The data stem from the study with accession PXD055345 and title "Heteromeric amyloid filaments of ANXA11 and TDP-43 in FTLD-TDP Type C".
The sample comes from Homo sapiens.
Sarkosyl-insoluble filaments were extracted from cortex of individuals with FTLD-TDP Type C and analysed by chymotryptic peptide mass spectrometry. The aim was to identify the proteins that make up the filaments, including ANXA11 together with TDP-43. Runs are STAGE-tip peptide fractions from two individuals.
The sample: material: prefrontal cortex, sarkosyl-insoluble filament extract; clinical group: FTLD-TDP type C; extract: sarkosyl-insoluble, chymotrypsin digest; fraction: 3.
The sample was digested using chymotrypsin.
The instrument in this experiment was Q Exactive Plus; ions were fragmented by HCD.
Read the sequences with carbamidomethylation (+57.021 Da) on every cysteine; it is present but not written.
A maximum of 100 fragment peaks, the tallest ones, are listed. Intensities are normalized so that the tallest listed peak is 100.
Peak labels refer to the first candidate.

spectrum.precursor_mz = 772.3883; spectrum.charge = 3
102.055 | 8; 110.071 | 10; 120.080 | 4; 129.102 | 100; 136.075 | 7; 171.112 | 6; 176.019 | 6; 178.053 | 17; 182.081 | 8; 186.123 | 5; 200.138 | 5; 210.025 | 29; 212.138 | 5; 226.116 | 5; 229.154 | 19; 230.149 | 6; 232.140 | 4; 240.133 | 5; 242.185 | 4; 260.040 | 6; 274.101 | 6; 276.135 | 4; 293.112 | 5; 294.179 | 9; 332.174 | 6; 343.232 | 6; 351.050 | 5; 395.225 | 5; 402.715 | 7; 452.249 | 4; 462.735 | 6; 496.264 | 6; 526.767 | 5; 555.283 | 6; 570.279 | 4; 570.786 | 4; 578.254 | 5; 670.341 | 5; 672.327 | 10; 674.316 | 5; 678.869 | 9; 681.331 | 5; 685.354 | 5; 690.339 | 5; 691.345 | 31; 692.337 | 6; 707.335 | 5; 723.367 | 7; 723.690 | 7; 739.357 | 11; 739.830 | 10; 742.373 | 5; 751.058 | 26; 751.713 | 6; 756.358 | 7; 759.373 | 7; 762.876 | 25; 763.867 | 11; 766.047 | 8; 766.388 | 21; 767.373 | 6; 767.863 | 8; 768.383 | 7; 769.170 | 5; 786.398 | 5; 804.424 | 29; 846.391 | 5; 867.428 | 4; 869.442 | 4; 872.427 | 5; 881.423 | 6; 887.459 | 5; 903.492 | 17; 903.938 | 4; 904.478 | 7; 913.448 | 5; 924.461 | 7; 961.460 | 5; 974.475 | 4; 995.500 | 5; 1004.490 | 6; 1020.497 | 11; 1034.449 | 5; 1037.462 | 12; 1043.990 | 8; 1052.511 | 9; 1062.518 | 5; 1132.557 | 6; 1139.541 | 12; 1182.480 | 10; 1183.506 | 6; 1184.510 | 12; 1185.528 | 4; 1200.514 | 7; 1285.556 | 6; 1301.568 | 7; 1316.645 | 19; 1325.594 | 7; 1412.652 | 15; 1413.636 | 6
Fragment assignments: 294.18 y2+ +KF, 395.23 y3+ +T, 739.36 y6+ +TEN, 924.46 y8+ +GK, 462.74 y8++, 995.50 y9+ +A, 1052.51 y10+ +G, 526.77 y10++, 1139.54 y11+ +S, 570.28 y11++, 1325.59 y13+ +GE, 1412.65 y14+ +S, 756.36 y15++ +V, 869.44 y17++ +II, 1020.50 y20++ +SQS, 276.14 b2+ +KM[Oxidation], 578.25 b5+ +SQS, 691.35 b6+ +I, 804.42 b7+ +I, 402.72 b7++, 903.49 b8+ +V, 452.25 b8++, 903.94 b18++, 212.14 b2-CH4SO+, 674.32 b6-NH3+, 786.40 b7-H2O+, 766.39 parent-H2O+++, 274.10 internal SGE, 102.06 immonium E, 120.08 immonium F, 570.79 y11++ isotope
Top candidate: KM[Oxidation]SQSIIVSGESGAGKTENTKF
Assignment confidence: very high, 99%
Mass error: -1.9 ppm
Explained intensity: 31%
Bond coverage: 14 of 21
Protein match: Unconventional myosin-VI (MYO6, Q9UM54)
Protein positions: 142-163
Organism: Homo sapiens
Residues whose order the peaks leave open: K1-M2, S3-S5, G10-E11, G15-K16, T17-E18, K21-F22